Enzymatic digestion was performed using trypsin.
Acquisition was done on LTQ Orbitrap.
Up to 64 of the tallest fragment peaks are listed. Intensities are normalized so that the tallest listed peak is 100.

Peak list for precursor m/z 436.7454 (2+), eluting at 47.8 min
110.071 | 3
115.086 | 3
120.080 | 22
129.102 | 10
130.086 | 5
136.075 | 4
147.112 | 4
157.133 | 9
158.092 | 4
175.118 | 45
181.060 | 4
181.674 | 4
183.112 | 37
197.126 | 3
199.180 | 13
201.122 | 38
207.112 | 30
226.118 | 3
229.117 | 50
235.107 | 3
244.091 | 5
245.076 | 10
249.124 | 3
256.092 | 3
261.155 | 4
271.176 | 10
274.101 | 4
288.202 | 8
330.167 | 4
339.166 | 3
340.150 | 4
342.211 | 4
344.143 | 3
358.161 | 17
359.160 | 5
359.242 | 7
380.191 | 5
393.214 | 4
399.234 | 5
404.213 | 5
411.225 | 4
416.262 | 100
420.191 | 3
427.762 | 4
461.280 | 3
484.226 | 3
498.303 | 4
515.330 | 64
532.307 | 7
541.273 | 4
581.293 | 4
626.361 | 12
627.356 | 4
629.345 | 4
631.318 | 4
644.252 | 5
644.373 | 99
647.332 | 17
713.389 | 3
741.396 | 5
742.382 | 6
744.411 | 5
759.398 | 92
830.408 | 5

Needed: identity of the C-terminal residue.
That is arginine (R).

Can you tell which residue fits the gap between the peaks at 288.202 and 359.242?
Here the gap is 71.040, a match for alanine (A) with its residue mass of 71.037.

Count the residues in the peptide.
Its length is 8 residues.

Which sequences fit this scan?
LDEVGAIR
Confidence: 0.99
Alternatives: none

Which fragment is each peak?
- 175.12: y1 +R
- 288.20: y2 +I
- 359.24: y3 +A
- 416.26: y4 +G
- 515.33: y5 +V
- 644.37: y6 +E
- 759.40: y7 +D
- 229.12: b2 +LD
- 358.16: b3 +E
- 158.09: y1-NH3
- 271.18: y2-NH3
- 342.21: y3-NH3
- 399.23: y4-NH3
- 498.30: y5-NH3
- 626.36: y6-H2O
- 741.40: y7-H2O
- 340.15: b3-H2O
- 201.12: a2
- 330.17: a3
- 245.08: DE internal
- 344.14: DEV internal

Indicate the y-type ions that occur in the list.
y1, y2, y3, y4, y5, y6 and y7.

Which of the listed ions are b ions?
b2 and b3.

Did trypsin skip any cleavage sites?
Count: 0.

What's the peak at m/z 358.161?
m/z 358.161 is assigned as b3, that is, the first 3 residues (LDE), charge 1+.